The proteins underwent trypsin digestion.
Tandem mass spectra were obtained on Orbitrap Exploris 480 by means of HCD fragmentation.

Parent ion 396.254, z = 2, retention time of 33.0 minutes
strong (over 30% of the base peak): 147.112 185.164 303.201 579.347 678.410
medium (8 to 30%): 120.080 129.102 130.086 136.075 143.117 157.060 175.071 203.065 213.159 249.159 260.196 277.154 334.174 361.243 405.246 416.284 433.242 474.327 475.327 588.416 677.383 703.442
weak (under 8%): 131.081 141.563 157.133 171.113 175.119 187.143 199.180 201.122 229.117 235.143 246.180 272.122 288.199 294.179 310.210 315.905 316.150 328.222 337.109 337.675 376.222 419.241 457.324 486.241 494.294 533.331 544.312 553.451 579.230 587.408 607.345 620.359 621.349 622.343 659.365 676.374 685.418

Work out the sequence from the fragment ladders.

From precursor m/z 396.254 and charge 2+, the neutral mass comes to 790.493 Da.

For the y series, read from the C-terminus and start from water plus a proton (19.018):
y1 147.112: +128.094 = K
y2 246.180: +99.068 = V
y3 303.201: +57.021 = G
y4 416.284: +113.083 = L/I
y5 579.347: +163.063 = Y
y6 678.410: +99.063 = V
The gap from the last y ion to the whole peptide (MH+) is 113.09, which corresponds to L/I

b ions in order from the N-terminus, measured from a proton (1.007):
b2 213.159: +212.152 = a gap consistent with L/I + V
b3 376.222: +163.063 = Y

Match: LVYIGVK, calculated mass 790.495 Da. The masses do not tell L from I, so that choice is not read from the ladders.

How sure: 0.99
Peak identities: 147.112: y1 +K; 246.180: y2 +V; 303.201: y3 +G; 416.284: y4 +I; 579.347: y5 +Y; 678.410: y6 +V; 213.159: b2 +LV; 376.222: b3 +Y; 129.102: y1-H2O; 130.086: y1-NH3; 185.164: a2; 143.117: int IG-CO; 171.113: int IG; 249.159: int YI-CO; 277.154: int YI; 334.174: int YIG; 433.242: int VYIG; 136.075: immonium Y